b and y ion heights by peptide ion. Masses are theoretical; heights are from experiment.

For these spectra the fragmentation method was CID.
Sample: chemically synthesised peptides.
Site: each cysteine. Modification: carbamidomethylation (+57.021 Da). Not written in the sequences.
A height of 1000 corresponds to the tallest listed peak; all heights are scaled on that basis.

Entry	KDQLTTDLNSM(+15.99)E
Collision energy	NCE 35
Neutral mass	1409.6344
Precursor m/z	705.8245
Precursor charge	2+
Ion m/z	Rel. Int.	assignment
244.129	64	b_2
295.096	219	y_2
344.187	6	b_6 2+
372.188	51	b_3
382.128	354	y_3
458.243	25	b_8 2+
485.272	509	b_4
496.171	463	y_4
515.264	12	b_9 2+
586.320	616	b_5
609.255	339	y_5
632.298	654	b_11 2+
687.367	1000	b_6
724.282	274	y_6
802.394	418	b_7
825.329	666	y_7
915.478	912	b_8
926.377	625	y_8
1029.521	742	b_9
1039.461	158	y_9
1116.553	284	b_10
1167.520	34	y_10
1263.589	29	b_11
1282.547	9	y_11
$$$$

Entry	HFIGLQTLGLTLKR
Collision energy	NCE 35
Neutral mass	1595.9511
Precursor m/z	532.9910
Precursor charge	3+
Ion m/z	Rel. Int.	assignment
175.119	62	y_1
199.613	25	b_3 2+
208.653	6	y_3 2+
228.124	15	b_4 2+
259.176	32	y_4 2+
284.666	28	b_5 2+
285.135	251	b_2
303.214	50	y_2
315.719	70	y_5 2+
344.229	151	y_6 2+
348.695	59	b_6 2+
398.219	92	b_3
399.219	129	b_7 2+
400.771	153	y_7 2+
416.298	120	y_3
451.295	138	y_8 2+
455.240	135	b_4
484.272	170	b_9 2+
515.324	379	y_9 2+
517.346	342	y_4
540.814	33	b_10 2+
568.324	213	b_5
571.866	91	y_10 2+
591.338	81	b_11 2+
600.377	252	y_11 2+
630.430	178	y_5
647.880	105	b_12 2+
656.919	1000	y_12 2+
687.451	875	y_6
696.383	188	b_6
730.453	698	y_13 2+
797.430	196	b_7
800.535	132	y_7
901.583	141	y_8
910.515	38	b_8
967.536	72	b_9
1029.641	11	y_9
1080.620	13	b_10
1181.668	8	b_11
1199.747	3	y_11
1294.752	6	b_12
$$$$

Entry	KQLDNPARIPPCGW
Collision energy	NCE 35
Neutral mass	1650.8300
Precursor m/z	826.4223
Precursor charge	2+
Ion m/z	Rel. Int.	assignment
257.161	6	b_2
262.119	5	y_2
370.245	21	b_3
384.206	3	b_7 2+
422.149	22	y_3
443.224	7	y_7 2+
462.257	5	b_8 2+
485.272	133	b_4
518.799	10	b_9 2+
519.202	82	y_4
527.269	11	y_9 2+
567.325	18	b_10 2+
584.290	6	y_10 2+
599.315	45	b_5
616.255	1000	y_5
641.803	15	y_11 2+
695.867	42	b_12 2+
696.367	45	b_6
698.346	26	y_12 2+
724.377	257	b_13 2+
729.339	153	y_6
762.375	91	y_13 2+
767.405	40	b_7
$$$$

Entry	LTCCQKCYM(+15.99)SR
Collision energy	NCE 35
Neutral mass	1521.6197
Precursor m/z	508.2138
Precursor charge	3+
Ion m/z	Rel. Int.	assignment
175.119	6	y_1
205.097	2	y_3 2+
215.139	63	b_2
262.151	10	y_2
286.628	2	y_4 2+
366.644	15	y_5 2+
375.170	8	b_3
396.181	7	b_6 2+
409.186	19	y_3
430.691	26	y_6 2+
476.196	35	b_7 2+
494.721	23	y_7 2+
535.200	6	b_4
557.728	5	b_8 2+
572.250	41	y_4
574.736	121	y_8 2+
631.245	11	b_9 2+
654.751	1000	y_9 2+
663.259	10	b_5
674.761	22	b_10 2+
705.275	390	y_10 2+
732.280	35	y_5
791.354	5	b_6
860.375	3	y_6
951.385	1	b_7
988.434	1	y_7
1114.448	1	b_8
1148.465	1	y_8
1261.483	1	b_9
$$$$

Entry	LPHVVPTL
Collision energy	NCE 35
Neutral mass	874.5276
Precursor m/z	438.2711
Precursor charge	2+
Ion m/z	Rel. Int.	assignment
132.102	34	y_1
211.144	15	b_2
224.139	1	b_4 2+
233.150	28	y_2
322.200	9	b_6 2+
330.202	433	y_3
333.203	2	y_6 2+
348.203	11	b_3
372.724	139	b_7 2+
381.729	32	y_7 2+
429.271	1000	y_4
447.271	32	b_4
528.339	4	y_5
546.340	428	b_5
643.393	30	b_6
665.398	7	y_6
744.440	198	b_7
762.451	16	y_7
$$$$

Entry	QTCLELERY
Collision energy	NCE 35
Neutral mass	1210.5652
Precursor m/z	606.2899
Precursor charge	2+
Ion m/z	Rel. Int.	assignment
182.081	40	y_1
230.114	53	b_2
290.658	1	y_4 2+
338.182	523	y_2
355.179	367	y_5 2+
390.144	40	b_3
467.225	684	y_3
491.737	200	y_7 2+
503.228	55	b_4
515.753	529	b_8 2+
542.261	42	y_8 2+
580.309	1000	y_4
632.271	66	b_5
709.352	925	y_5
745.355	43	b_6
822.436	296	y_6
874.398	56	b_7
982.466	312	y_7
1030.499	24	b_8
1083.514	21	y_8
$$$$

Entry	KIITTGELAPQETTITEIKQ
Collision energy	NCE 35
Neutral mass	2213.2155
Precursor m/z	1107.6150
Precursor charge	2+
Ion m/z	Rel. Int.	assignment
355.270	28	b_3
388.255	63	y_3
456.318	77	b_4
517.298	13	y_4
557.366	37	b_5
614.387	137	b_6
618.346	124	y_5
641.356	78	b_12 2+
644.343	51	y_11 2+
691.880	15	b_13 2+
731.430	108	y_6
736.404	65	y_13 2+
742.404	119	b_14 2+
743.430	195	b_7
800.925	81	y_14 2+
829.436	93	y_15 2+
832.477	158	y_7
849.470	66	b_16 2+
856.514	203	b_8
879.960	83	y_16 2+
913.991	227	b_17 2+
927.551	819	b_9
930.483	66	y_17 2+
933.525	197	y_8
970.533	198	b_18 2+
987.026	131	y_18 2+
1024.604	83	b_10
1043.568	1000	y_19 2+
1062.568	212	y_9
1152.662	52	b_11
1190.626	28	y_10
1281.705	88	b_12
1287.679	804	y_11
1358.716	280	y_12
1382.753	95	b_13
1471.800	230	y_13
1483.800	15	b_14
1596.884	205	b_15
1600.843	119	y_14
1657.864	138	y_15
1697.932	82	b_16
1758.912	47	y_16
1826.975	124	b_17
1859.960	74	y_17
1940.059	111	b_18
$$$$

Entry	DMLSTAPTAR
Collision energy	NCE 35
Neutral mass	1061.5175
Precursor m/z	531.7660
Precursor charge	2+
Ion m/z	Rel. Int.	assignment
175.119	62	y_1
246.156	38	y_2
247.075	437	b_2
258.150	39	y_5 2+
347.204	47	y_3
352.190	18	y_7 2+
360.159	458	b_3
408.732	210	y_8 2+
444.257	870	y_4
447.191	325	b_4
474.253	348	y_9 2+
515.294	800	y_5
548.238	177	b_5
616.341	496	y_6
619.276	1000	b_6
703.373	974	y_7
716.328	27	b_7
816.457	350	y_8
817.376	229	b_8
888.413	34	b_9
947.498	21	y_9
$$$$

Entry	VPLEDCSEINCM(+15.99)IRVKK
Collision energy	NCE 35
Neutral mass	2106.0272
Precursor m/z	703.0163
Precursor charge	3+
Ion m/z	Rel. Int.	assignment
197.128	4	b_2
265.692	3	y_4 2+
275.208	15	y_2
310.213	22	b_3
322.234	5	y_5 2+
374.276	14	y_3
395.752	4	y_6 2+
439.255	50	b_4
475.767	14	y_7 2+
530.377	38	y_4
532.789	20	y_8 2+
554.282	64	b_5
589.331	101	y_9 2+
643.461	55	y_5
653.852	30	y_10 2+
697.368	2	y_11 2+
714.313	11	b_6
777.383	274	y_12 2+
790.497	15	y_6
801.345	9	b_7
834.897	421	y_13 2+
867.386	258	b_14 2+
899.418	811	y_14 2+
916.921	150	b_15 2+
930.387	73	b_8
950.527	68	y_7
955.960	1000	y_15 2+
980.968	428	b_16 2+
1004.487	335	y_16 2+
1043.471	28	b_9
1064.570	23	y_8
1157.514	12	b_10
1177.654	8	y_9
1317.545	3	b_11
1393.729	1	y_11
1464.580	1	b_12
1553.760	1	y_12
1577.664	3	b_13
1733.766	1	b_14
1832.834	1	b_15
$$$$

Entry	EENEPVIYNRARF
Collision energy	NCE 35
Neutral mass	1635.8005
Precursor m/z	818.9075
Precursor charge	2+
Ion m/z	Rel. Int.	assignment
259.092	7	b_2
322.187	14	y_2
373.135	11	b_3
393.224	49	y_3
413.720	5	y_6 2+
470.262	16	y_7 2+
502.178	24	b_4
549.326	11	y_4
568.322	1000	y_9 2+
599.231	12	b_5
622.799	3	b_10 2+
632.844	66	y_10 2+
658.318	3	b_11 2+
663.369	50	y_5
689.865	606	y_11 2+
698.299	19	b_6
736.368	875	b_12 2+
754.386	340	y_12 2+
826.432	18	y_6
939.516	23	y_7
974.447	11	b_8
1038.584	9	y_8
1088.490	2	b_9
1135.637	51	y_9
1244.591	33	b_10
1264.680	2	y_10
1315.628	31	b_11
1378.723	1	y_11
$$$$